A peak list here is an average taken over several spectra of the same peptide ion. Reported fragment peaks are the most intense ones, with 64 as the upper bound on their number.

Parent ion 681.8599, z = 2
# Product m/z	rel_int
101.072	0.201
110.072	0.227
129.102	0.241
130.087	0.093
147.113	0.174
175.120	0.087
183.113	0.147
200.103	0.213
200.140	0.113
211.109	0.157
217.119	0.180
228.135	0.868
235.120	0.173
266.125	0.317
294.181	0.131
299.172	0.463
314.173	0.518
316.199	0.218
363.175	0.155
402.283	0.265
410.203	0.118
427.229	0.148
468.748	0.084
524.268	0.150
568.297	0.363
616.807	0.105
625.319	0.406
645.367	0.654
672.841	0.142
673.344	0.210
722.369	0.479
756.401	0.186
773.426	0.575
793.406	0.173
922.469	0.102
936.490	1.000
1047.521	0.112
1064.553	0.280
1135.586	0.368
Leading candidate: INAQYQGADRVK
Estimated confidence: almost certain, 99%
Mods: none
Molecular formula: C58H95N19O19
Calculated mass: 1361.7052 Da
Explained intensity: 71%
Taxon: Escherichia coli
Order taken from the database: G7-D9, R10-V11
Labelled peaks: immonium Q (101.072), y1-H2O (129.102), y1-NH3 (130.087), y1 (147.113), internal-AQ (200.103), a2 (200.140), b2-NH3 (211.109), b2 (228.135), b3 (299.172), y3 (402.283), b4-NH3 (410.203), b4 (427.229), y8++ (468.748), y9-NH3++ (524.268), y10++ (568.297), y11-NH3++ (616.807), y11++ (625.319), y6 (645.367), parent-NH3++ (673.344), y7-NH3 (756.401), y7 (773.426), y8 (936.490), y9-NH3 (1047.521), y9 (1064.553), y10 (1135.586)

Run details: The sample originates from Escherichia coli. The experiment used HCD for fragmentation.